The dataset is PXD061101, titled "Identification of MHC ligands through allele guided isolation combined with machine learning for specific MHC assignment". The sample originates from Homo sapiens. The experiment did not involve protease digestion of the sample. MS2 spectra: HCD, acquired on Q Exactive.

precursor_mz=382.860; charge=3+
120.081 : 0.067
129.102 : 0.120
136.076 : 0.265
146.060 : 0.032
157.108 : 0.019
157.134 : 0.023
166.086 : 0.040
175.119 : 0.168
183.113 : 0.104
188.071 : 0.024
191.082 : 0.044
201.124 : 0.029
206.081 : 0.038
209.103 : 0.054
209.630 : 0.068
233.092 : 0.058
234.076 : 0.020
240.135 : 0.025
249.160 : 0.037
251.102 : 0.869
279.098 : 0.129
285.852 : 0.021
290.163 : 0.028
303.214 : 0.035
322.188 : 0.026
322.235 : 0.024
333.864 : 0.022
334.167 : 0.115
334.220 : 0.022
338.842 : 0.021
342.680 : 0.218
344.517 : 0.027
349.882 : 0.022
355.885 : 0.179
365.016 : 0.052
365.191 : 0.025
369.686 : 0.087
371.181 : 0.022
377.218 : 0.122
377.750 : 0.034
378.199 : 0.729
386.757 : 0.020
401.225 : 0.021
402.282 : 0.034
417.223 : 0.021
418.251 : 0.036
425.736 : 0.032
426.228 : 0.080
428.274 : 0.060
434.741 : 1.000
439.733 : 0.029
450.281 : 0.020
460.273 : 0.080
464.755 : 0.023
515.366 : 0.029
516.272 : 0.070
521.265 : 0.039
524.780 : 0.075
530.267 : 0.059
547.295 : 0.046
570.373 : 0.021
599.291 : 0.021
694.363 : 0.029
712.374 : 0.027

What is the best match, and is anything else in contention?
DYLAHESRR
Estimated probability: 99%
Other possibilities: none

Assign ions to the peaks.
m/z 175.119: y1+
m/z 418.251: y3+
m/z 209.630: y3++
m/z 547.295: y4+
m/z 342.680: y5++
m/z 378.199: y6++
m/z 434.741: y7++
m/z 290.163: y7+++
m/z 516.272: y8++
m/z 344.517: y8+++
m/z 279.098: b2+
m/z 157.108: y1-H2O+
m/z 401.225: y3-NH3+
m/z 530.267: y4-NH3+
m/z 334.167: y5-NH3++
m/z 369.686: y6-NH3++
m/z 425.736: y7-H2O++
m/z 426.228: y7-NH3++
m/z 251.102: a2+
m/z 209.103: int. AH
m/z 322.188: int. LAH
m/z 136.076: imm(Y)